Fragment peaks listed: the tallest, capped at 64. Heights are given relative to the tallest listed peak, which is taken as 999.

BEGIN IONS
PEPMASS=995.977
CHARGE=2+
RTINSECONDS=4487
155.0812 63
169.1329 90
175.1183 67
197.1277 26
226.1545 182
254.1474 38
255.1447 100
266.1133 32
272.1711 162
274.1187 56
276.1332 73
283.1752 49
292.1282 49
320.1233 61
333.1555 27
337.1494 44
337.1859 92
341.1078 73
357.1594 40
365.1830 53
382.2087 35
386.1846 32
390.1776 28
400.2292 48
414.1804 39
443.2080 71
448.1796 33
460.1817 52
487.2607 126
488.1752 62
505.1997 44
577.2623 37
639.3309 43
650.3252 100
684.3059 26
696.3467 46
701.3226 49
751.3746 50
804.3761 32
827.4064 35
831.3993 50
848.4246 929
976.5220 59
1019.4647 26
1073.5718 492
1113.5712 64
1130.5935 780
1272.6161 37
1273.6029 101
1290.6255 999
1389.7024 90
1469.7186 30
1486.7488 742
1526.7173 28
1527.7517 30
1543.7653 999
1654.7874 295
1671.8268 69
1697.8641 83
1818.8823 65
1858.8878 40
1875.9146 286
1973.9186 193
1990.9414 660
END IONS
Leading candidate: N[+0.9840]GFQGPVC[+57.0215]GPKPTYSQPR [0.95]
Molecular formula: C87H131N25O27S | Calculated monoisotopic mass: 1989.9367 Da | Explained intensity: 91% | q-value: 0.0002 | From protein: Calponin (A0A3Q0KL35) | Residues: 145-162 | Order taken from the database: none
Peak identities:
175.12 y1
272.17 y2
400.23 y3
487.26 y4
650.33 y5
751.37 y6
848.42 y7
976.52 y8
1073.57 y9
1130.59 y10
1290.63 y11
1389.70 y12
1486.75 y13
1543.77 y14
1671.83 y15
1818.88 y16
1875.91 y17
320.12 b3
448.18 b4
505.20 b5
701.32 b7
255.14 y2-NH3
831.40 y7-NH3
1113.57 y10-NH3
1272.62 y11-H2O
1273.60 y11-NH3
1469.72 y13-NH3
1654.79 y15-NH3
827.41 y15-H2O++
1858.89 y17-NH3
488.18 b5-NH3
292.13 a3
1990.94 parent
155.08 GP internal
169.13 PV-CO internal
197.13 PV internal
226.15 PK internal
254.15 GPV internal
276.13 FQ internal
283.18 GPK internal
333.16 GFQ internal
357.16 PVC[+57.0215] internal
382.21 QGPV internal
390.18 GFQG internal
414.18 GPVC[+57.0215] internal
443.21 C[+57.0215]GPK internal
577.26 PTYSQ internal
639.33 PVC[+57.0215]GPK internal

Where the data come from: The material is from Schistosoma mansoni. Conditions of this sample: material: male posterior third (back end); time: adult, 45 days after mouse infection; sex: male. Proteins were digested with trypsin.